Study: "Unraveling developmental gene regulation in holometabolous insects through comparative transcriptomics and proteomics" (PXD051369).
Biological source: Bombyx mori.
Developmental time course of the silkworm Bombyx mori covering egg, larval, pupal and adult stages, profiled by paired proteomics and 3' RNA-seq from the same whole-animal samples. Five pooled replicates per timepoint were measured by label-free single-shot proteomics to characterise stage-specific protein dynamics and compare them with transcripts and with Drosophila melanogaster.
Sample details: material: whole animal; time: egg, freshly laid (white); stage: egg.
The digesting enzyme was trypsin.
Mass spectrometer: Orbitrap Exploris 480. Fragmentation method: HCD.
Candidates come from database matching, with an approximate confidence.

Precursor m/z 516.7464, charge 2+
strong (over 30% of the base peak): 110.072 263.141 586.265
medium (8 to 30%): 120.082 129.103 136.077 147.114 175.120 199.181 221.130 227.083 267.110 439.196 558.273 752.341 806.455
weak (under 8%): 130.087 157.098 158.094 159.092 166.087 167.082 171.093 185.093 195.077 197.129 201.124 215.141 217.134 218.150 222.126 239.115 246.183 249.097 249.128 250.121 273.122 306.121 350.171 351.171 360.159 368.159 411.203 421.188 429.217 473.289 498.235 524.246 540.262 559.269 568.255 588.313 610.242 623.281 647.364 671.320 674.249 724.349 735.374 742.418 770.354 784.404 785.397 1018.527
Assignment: HETAFPSPF
Posterior probability: 0.99
Alternatives: none
PTMs: none | Elemental formula: C49H65N11O14 | Monoisotopic mass: 1031.4712 Da | Error: +6.8 ppm | Share of listed intensity explained: 59% | Bond coverage: 7 of 8 | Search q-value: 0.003 | Source protein: VMP25 (101737921, H9JAP2) | Protein positions: 79-87
Explained peaks: y1 at 166.087, y2 at 263.141, y3 at 350.171, b2 at 267.110, b3 at 368.159, b4 at 439.196, b5 at 586.265, b7 at 770.354, y4-H2O at 429.217, b2-H2O at 249.097, b4-H2O at 421.188, b5-H2O at 568.255, b7-H2O at 752.341, a2 at 239.115, a4 at 411.203, a5 at 558.273, int(PS-CO) at 157.098, int(PS-H2O) at 167.082, int(PS) at 185.093, H immonium at 110.072, F immonium at 120.082